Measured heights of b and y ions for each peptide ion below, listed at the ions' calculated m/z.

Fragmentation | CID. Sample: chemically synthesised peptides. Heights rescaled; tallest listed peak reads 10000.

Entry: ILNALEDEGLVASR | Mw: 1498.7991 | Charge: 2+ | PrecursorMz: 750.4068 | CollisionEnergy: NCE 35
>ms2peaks
975.474 <10000> = y9
846.432 <5498> = y8
1088.558 <4600> = y10
432.257 <3601> = y4
333.188 <3501> = y3
602.362 <3301> = y6
1167.626 <3000> = b11
637.323 <2300> = y12^2
1068.557 <2200> = b10
1273.638 <2100> = y12
412.255 <2000> = b4
1159.595 <1801> = y11
525.340 <1600> = b5
731.405 <1600> = y7
1238.663 <1300> = b12
898.452 <1200> = b8
262.151 <1100> = y2
654.382 <1100> = b6
545.341 <1000> = y5
955.473 <800> = b9
341.218 <700> = b3
693.865 <700> = y13^2
769.409 <600> = b7
1325.695 <300> = b13
227.175 <200> = b2
544.783 <200> = y10^2
//

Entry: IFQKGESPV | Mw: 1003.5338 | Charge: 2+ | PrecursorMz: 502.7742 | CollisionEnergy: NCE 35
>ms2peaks
744.389 <10000> = y7
790.409 <6699> = b7
215.139 <4900> = y2
703.377 <4199> = b6
261.160 <3899> = b2
444.235 <3601> = b8^2
302.171 <3301> = y3
616.330 <2500> = y6
446.232 <2000> = y8^2
488.235 <1500> = y5
389.218 <1400> = b3
891.457 <1400> = y8
372.698 <600> = y7^2
431.214 <600> = y4
395.708 <500> = b7^2
517.313 <500> = b4
287.671 <200> = b5^2
574.335 <200> = b5
887.462 <200> = b8
259.160 <100> = b4^2
//

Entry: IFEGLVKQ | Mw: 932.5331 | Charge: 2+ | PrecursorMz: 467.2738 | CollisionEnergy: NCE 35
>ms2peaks
673.388 <10000> = y6
261.160 <4600> = b2
544.345 <4099> = y5
787.471 <4099> = b7
659.376 <3999> = b6
275.171 <2100> = y2
147.076 <1899> = y1
374.240 <1801> = y3
390.202 <1400> = b3
820.456 <1400> = y7
560.308 <1300> = b5
410.732 <600> = y7^2
487.324 <500> = y4
447.224 <400> = b4
394.239 <200> = b7^2
337.198 <100> = y6^2
//

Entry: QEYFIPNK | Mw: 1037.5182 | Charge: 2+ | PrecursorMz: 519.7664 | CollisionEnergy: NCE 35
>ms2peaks
358.208 <10000> = y3
471.293 <4299> = y4
781.424 <1600> = y6
618.361 <1100> = y5
681.324 <700> = b5
391.216 <600> = y6^2
258.108 <500> = b2
261.156 <400> = y2
421.172 <200> = b3
568.240 <100> = b4
//

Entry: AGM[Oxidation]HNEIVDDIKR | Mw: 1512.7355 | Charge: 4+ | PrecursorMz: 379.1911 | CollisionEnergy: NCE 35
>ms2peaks
481.573 <10000> = y12^3
208.653 <6099> = y3^2
462.566 <5298> = y11^3
429.756 <2200> = y7^2
373.214 <2100> = y6^2
549.730 <1801> = b10^2
303.214 <1200> = y2
413.554 <1000> = y10^3
434.703 <900> = b8^2
266.166 <800> = y4^2
367.868 <800> = y9^3
328.626 <700> = b6^2
551.299 <700> = y9^2
329.854 <600> = y8^3
492.216 <600> = b9^2
769.330 <600> = b7
129.066 <500> = b2
175.119 <500> = y1
494.277 <500> = y8^2
323.680 <400> = y5^2
646.352 <400> = y5
385.169 <300> = b7^2
531.325 <300> = y4
619.828 <300> = y10^2
656.246 <300> = b6
249.145 <200> = y6^3
264.105 <200> = b5^2
413.160 <200> = b4
416.298 <200> = y3
286.840 <100> = y7^3
447.215 <100> = b12^3
//

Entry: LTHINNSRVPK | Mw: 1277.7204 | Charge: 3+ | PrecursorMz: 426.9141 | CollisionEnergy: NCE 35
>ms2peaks
532.802 <10000> = y9^2
464.272 <2727> = y8^2
583.325 <2208> = y10^2
518.288 <1688> = b9^2
465.282 <1298> = b4
215.139 <1039> = b2
407.730 <1039> = y7^2
468.754 <1039> = b8^2
566.815 <779> = b10^2
293.687 <649> = y5^2
352.198 <649> = b3
244.166 <390> = y2
390.704 <390> = b7^2
579.325 <260> = b5
814.453 <260> = y7
147.113 <130> = y1
499.335 <130> = y4
//

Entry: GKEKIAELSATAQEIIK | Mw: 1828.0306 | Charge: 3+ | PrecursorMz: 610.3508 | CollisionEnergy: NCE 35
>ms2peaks
802.467 <10000> = y7
841.970 <9248> = b16^2
701.419 <8281> = y6
514.293 <7310> = b10^2
785.428 <4946> = b15^2
630.382 <4624> = y5
478.774 <3979> = b9^2
564.817 <3765> = b11^2
435.258 <3655> = b8^2
556.345 <3655> = b5
873.504 <3440> = y8
960.536 <3225> = y9
822.464 <2688> = y15^2
869.509 <2581> = b8
756.425 <2151> = b7
600.335 <1936> = b12^2
502.324 <1613> = y4
728.886 <1613> = b14^2
664.364 <1505> = b13^2
757.943 <1505> = y14^2
401.737 <1290> = y7^2
956.541 <1183> = b9
627.382 <1075> = b6
537.314 <968> = y10^2
260.197 <860> = y2
373.281 <860> = y3
314.195 <753> = b6^2
1027.578 <753> = b10
437.256 <645> = y8^2
443.261 <645> = b4
480.772 <645> = y9^2
601.835 <645> = y11^2
378.716 <538> = b7^2
1073.620 <538> = y10
186.124 <430> = b2
637.354 <430> = y12^2
886.512 <430> = y16^2
315.166 <323> = b3
351.213 <323> = y6^2
693.896 <323> = y13^2
187.144 <107> = y3^2
//

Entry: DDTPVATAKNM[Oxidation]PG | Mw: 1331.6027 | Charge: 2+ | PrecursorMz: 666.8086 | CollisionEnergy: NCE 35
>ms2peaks
501.258 <10000> = y10^2
1160.525 <9302> = b11
805.387 <6899> = y8
633.302 <6802> = y6
734.350 <5498> = y7
599.267 <3601> = b6
562.265 <3401> = y5
551.782 <2700> = y11^2
609.295 <2500> = y12^2
528.230 <2300> = b5
700.315 <2200> = b7
1001.508 <2100> = y10
580.766 <2000> = b11^2
771.352 <1600> = b8
332.109 <800> = b3
1013.490 <700> = b10
904.456 <600> = y9
434.170 <500> = y4
320.127 <400> = y3
899.447 <400> = b9
452.731 <300> = y9^2
231.061 <200> = b2
429.162 <200> = b4
507.249 <200> = b10^2
1102.556 <200> = y11
403.197 <100> = y8^2
//

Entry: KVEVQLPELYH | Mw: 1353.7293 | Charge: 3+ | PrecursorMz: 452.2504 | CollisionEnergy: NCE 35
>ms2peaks
329.663 <10000> = y5^2
658.320 <9702> = y5
584.340 <6299> = b5
349.216 <4800> = b6^2
697.424 <4800> = b6
292.674 <1801> = b5^2
386.205 <900> = y6^2
771.404 <600> = y6
561.267 <500> = y4
397.742 <400> = b7^2
432.224 <300> = y3
456.282 <300> = b4
319.140 <200> = y2
357.213 <200> = b3
518.805 <200> = b9^2
613.824 <200> = y10^2
156.077 <100> = y1
499.769 <100> = y8^2
//

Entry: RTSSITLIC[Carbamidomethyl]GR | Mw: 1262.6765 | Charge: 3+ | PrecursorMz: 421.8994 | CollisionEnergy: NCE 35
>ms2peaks
505.255 <10000> = y4
392.171 <7798> = y3
436.764 <6099> = b8^2
380.222 <5801> = b7^2
545.304 <4500> = b5
309.673 <3999> = y5^2
360.197 <3601> = y6^2
323.680 <3401> = b6^2
646.352 <2900> = b6
253.131 <2800> = y4^2
759.436 <2700> = b7
618.339 <2300> = y5
232.140 <1300> = y2
516.779 <1200> = b9^2
503.771 <1100> = y9^2
719.387 <900> = y6
258.156 <700> = b2
175.119 <600> = y1
432.220 <600> = b4
173.098 <500> = b3^2
273.156 <500> = b5^2
196.589 <400> = y3^2
345.188 <400> = b3
460.255 <400> = y8^2
216.614 <300> = b4^2
416.739 <300> = y7^2
554.295 <200> = y10^2
872.520 <200> = b8
//

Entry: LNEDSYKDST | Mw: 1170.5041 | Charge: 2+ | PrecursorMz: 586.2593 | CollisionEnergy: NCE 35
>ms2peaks
526.730 <10000> = b9^2
944.384 <7827> = y8
559.236 <6958> = b5
700.315 <5654> = y6
815.342 <5654> = y7
613.283 <3479> = y5
450.219 <3044> = y4
472.204 <3044> = b4
228.134 <2610> = b2
529.717 <2610> = y9^2
965.421 <2610> = b8
1052.453 <2610> = b9
357.177 <2174> = b3
722.299 <1740> = b6
850.394 <1740> = b7
1058.427 <1740> = y9
408.175 <1305> = y7^2
483.214 <870> = b8^2
307.145 <435> = y5^2
//

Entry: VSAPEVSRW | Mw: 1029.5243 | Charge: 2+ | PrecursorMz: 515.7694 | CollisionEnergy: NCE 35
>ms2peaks
387.201 <10000> = y6^2
773.394 <7998> = y6
422.719 <7300> = y7^2
826.442 <2000> = b8
844.431 <1899> = y7
205.097 <1500> = y1
448.230 <1300> = y3
413.725 <1100> = b8^2
547.299 <700> = y4
258.145 <600> = b3
583.309 <600> = b6
187.108 <500> = b2
466.235 <400> = y8^2
484.240 <400> = b5
931.463 <400> = y8
361.198 <300> = y2
676.341 <300> = y5
274.153 <100> = y4^2
355.198 <100> = b4
//

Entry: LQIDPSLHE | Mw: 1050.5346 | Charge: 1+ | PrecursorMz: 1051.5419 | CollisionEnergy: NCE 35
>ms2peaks
582.288 <10000> = y5
904.489 <4399> = b8
767.430 <2100> = b7
810.399 <1100> = y7
697.315 <800> = y6
654.346 <700> = b6
398.203 <400> = y3
470.261 <200> = b4
485.235 <200> = y4
//